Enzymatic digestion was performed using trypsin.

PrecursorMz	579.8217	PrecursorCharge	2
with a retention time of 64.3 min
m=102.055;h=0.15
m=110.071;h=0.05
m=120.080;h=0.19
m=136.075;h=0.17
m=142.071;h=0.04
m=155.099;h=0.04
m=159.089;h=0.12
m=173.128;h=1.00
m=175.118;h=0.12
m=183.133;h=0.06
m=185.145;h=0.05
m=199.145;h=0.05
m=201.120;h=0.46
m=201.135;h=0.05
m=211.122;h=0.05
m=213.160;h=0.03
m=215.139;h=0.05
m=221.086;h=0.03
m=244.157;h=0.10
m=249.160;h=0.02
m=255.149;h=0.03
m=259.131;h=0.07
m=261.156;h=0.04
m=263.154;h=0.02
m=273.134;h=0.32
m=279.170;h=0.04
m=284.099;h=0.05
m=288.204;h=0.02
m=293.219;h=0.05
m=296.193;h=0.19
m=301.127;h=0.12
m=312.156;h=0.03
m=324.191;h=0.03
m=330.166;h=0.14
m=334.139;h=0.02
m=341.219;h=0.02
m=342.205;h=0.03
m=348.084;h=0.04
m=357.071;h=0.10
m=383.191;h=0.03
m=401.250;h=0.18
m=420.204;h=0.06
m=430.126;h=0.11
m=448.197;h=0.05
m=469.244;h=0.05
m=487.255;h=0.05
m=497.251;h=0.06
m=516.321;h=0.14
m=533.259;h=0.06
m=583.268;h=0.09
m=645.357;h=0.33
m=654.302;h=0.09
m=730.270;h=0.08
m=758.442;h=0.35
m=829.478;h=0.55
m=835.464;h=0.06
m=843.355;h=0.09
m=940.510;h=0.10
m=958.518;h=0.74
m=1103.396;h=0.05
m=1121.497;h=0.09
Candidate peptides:
  SLEALEDLLR - 0.99
Modifications: none; Elemental formula: C50H87N13O18; Monoisotopic mass: 1157.6292 Da; Intensity explained: 55%; Bond coverage: 7 of 9; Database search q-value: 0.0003; Residues whose order the peaks leave open: S1-L2, D7-L8
Peak assignments: 102.06 (E immonium); 173.13 (a2+); 175.12 (y1+); 201.12 (b2+); 288.20 (y2+); 312.16 (b3-H2O+); 330.17 (b3+); 342.21 (internal-DLL); 383.19 (b4-H2O+); 516.32 (y4+); 645.36 (y5+); 758.44 (y6+); 829.48 (y7+); 940.51 (y8-H2O+); 958.52 (y8+)